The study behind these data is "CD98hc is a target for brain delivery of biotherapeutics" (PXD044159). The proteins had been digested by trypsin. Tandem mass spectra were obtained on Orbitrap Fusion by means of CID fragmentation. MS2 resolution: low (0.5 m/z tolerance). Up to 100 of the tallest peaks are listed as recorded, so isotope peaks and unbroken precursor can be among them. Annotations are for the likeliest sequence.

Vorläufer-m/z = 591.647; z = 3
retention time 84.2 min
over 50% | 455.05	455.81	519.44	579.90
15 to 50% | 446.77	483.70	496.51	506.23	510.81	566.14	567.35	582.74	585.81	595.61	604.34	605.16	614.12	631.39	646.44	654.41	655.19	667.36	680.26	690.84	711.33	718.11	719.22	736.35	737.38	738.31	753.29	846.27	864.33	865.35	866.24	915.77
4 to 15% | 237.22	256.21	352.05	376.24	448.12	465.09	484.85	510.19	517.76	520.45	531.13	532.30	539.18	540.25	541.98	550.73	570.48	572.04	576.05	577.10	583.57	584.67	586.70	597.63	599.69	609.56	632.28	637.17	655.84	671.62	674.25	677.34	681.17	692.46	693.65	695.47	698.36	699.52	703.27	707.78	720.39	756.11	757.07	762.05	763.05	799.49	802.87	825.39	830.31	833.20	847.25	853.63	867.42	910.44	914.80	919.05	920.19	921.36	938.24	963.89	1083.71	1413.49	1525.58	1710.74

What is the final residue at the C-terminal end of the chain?
It is lysine (K).

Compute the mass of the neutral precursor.
1771.919 Da [(m/z − 1.00728) × 3].

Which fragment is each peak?
376.24	y(1)
539.18	y(2)
654.41	y(3)
455.05	y(6)++
519.44	y(7)++
576.05	y(8)++
604.34	y(9)++
655.19	y(10)++
711.33	y(11)++
762.05	y(12)++
352.05	b(3)
465.09	b(4)
566.14	b(5)
736.35	b(7)
864.33	b(8)
585.81	parent-H2O+++
865.35	b(8) iso1

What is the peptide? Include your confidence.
{"SYTITGLQPGTDYK(tmt)": 0.99}

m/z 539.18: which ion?
The peak at m/z 539.18 is the ion y(2), which here means the last 2 residues (YK), charge 1+.